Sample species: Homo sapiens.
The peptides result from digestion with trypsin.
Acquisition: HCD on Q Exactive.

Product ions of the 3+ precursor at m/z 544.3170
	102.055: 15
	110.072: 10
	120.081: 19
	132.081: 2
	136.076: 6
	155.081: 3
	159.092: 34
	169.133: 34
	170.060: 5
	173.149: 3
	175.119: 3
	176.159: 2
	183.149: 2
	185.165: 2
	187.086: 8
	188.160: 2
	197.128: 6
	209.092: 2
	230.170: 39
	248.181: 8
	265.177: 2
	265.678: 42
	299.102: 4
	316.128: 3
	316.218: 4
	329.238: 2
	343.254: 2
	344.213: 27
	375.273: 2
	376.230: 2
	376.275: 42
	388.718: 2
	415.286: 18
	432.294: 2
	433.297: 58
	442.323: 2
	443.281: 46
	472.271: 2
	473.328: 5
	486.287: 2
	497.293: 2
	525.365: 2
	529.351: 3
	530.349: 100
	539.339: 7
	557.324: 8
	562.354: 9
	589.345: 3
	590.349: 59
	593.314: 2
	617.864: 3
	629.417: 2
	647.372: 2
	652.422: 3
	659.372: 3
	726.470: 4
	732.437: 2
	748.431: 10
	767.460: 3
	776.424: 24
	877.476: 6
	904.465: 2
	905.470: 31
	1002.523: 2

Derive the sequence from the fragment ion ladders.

Precursor (3+) at m/z 544.3170: neutral mass 1629.929 Da.

y ladder, starting at 19.018 for water plus a proton, read from the C-terminus:
y1 376.275: +357.257 = K(+229.16)
y2 433.297: +57.022 = G
y3 530.349: +97.052 = P
y4 629.417: +99.068 = V
y5 726.470: +97.053 = P
Going from the last y ion to the whole peptide (MH+): 904.47 = a gap of unknown composition

b ladder as read from the N-terminus, with a proton (1.007) as the base:
b1 344.213: +343.206 = N with the terminal +229.16
b2 443.281: +99.068 = V
b3 590.349: +147.068 = F
b4 776.424: +186.075 = W
b5 905.470: +129.046 = E
b6 1002.523: +97.053 = P

Matched peptide: [TMT6plex]-NVFWEPVPGK[TMT6plex]. Calculated mass: 1629.928 Da.

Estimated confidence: 99%
Peak annotations:
y3	530.349
b3	590.349
y2	433.297
b2	443.281
y3 2+	265.678
y1	376.275
intact tag	230.170
Imm-W	159.092
internal PV-CO	169.133
b5	905.470
b1	344.213
b4	776.424
Imm-F	120.081
a2	415.286
Imm-E	102.055
a4	748.431
a3	562.354
a5	877.476
internal PV	197.128
a1	316.218
y5	726.470
internal WE	316.128
internal PG	155.081
y4	629.417
b6	1002.523